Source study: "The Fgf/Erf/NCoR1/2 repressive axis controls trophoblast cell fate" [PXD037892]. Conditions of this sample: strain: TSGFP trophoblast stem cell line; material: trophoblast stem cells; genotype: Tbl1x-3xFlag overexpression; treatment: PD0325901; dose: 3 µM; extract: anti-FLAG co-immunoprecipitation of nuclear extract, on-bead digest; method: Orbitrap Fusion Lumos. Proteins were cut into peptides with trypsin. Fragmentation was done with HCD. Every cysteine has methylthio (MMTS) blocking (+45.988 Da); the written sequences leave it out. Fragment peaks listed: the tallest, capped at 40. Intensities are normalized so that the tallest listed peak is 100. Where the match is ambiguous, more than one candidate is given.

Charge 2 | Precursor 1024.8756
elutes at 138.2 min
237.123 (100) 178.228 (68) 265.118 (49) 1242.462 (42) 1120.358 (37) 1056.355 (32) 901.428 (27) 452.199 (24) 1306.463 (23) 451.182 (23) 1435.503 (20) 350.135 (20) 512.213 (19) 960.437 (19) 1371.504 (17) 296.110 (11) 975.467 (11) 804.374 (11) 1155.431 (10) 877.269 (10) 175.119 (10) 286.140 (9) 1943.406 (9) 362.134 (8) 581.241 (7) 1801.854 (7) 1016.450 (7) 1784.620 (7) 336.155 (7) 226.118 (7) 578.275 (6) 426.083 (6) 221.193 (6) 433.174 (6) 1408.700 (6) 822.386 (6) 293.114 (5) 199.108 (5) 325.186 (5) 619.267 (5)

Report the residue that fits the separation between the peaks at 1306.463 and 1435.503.
The two peaks differ by 129.040; this matches glutamate (E), residue mass 129.043.

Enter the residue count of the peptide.
Length: 17 residues.

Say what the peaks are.
296.11 = y2, 452.20 = y4, 581.24 = y5, 877.27 = y7, 1120.36 = y9, 1306.46 = y11, 1435.50 = y12, 1784.62 = y15, 265.12 = b2, 336.16 = b3, 451.18 = b4, 1056.36 = y9-CH4SO, 1155.43 = y10-CH4SO, 1242.46 = y11-CH4SO, 1371.50 = y12-CH4SO, 433.17 = b4-H2O, 237.12 = a2, 286.14 = int. EGV, 293.11 = int. YE, 350.14 = int. YAD, 426.08 = int. ECM(ox)

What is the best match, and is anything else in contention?
* TYADYESVNECM(ox)EGVCK | 99%